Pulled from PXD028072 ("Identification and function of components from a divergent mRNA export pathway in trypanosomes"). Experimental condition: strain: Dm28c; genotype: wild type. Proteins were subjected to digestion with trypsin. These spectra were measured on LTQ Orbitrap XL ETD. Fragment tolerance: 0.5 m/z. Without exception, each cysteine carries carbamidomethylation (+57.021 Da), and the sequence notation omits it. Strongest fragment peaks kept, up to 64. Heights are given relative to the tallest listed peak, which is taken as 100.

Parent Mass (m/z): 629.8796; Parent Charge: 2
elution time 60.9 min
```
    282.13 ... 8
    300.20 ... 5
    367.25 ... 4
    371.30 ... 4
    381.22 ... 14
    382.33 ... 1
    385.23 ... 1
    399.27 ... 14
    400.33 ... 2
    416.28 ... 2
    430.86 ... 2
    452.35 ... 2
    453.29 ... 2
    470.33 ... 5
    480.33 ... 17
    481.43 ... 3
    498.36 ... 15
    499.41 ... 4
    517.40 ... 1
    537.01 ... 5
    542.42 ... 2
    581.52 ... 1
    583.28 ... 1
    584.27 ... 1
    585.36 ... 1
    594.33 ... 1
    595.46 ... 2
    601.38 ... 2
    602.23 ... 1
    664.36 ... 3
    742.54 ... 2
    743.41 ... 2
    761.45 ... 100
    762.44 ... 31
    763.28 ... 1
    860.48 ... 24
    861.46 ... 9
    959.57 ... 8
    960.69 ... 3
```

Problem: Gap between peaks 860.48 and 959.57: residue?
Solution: The two peaks differ by 99.09; this matches valine (V), residue mass 99.07.

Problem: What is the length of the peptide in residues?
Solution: The peptide is 11 residues long.

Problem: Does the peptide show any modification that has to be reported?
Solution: No modification to report.

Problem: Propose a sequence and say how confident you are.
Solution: VSIVVPFTQLR
Match confidence: high

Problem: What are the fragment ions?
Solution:
b3-H2O	282.13
b3	300.20
a4	371.30
b4-H2O	381.22
b4-H2O M+1	382.33
b4	399.27
b4 M+1	400.33
y3	416.28
y7²⁺	430.86
a5	470.33
b5-H2O or y8²⁺	480.33
b5	498.36
b5 M+1	499.41
y9²⁺	537.01
y5	664.36
y6	761.45
y6 M+1	762.44
y7	860.48
y7 M+1	861.46
y8	959.57
y8 M+1	960.69

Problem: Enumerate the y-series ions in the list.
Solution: y3, y5, y6, y7, y8 and y9.